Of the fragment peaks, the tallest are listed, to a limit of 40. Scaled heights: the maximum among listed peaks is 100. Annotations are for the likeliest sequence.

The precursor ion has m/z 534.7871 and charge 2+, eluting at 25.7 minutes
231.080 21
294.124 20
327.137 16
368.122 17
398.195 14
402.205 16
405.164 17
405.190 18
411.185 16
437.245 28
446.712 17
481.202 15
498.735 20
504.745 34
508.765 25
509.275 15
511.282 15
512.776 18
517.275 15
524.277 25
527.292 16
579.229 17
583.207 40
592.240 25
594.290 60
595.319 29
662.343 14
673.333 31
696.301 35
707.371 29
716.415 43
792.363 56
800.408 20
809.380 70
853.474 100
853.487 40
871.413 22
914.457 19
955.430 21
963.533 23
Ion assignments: 716.42 = y6 | 853.47 = y7 +H | 583.21 = b5 | 696.30 = b6 +L | 809.38 = b7 +L | 405.19 = b7^2 | 963.53 = y8-H2O | 481.20 = internal HDDL
Matches:
1) SQHDDLLIK (prob. 99%)
Chemical formula: C46H77N13O16 | Theoretical neutral mass: 1067.5611 Da | Precursor error: -1.4 ppm | Backbone bonds with an ion: 5 of 8 | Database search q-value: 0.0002 | Precursor neutral mass: 1067.560 Da | Residues the ladder does not order: S1-Q2, I8-K9

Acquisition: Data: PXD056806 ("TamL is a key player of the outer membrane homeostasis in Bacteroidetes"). The sample was sourced from Flavobacterium johnsoniae. Recorded for this sample: medium: CYE medium. Proteolysis: trypsin. Instrument | timsTOF Pro.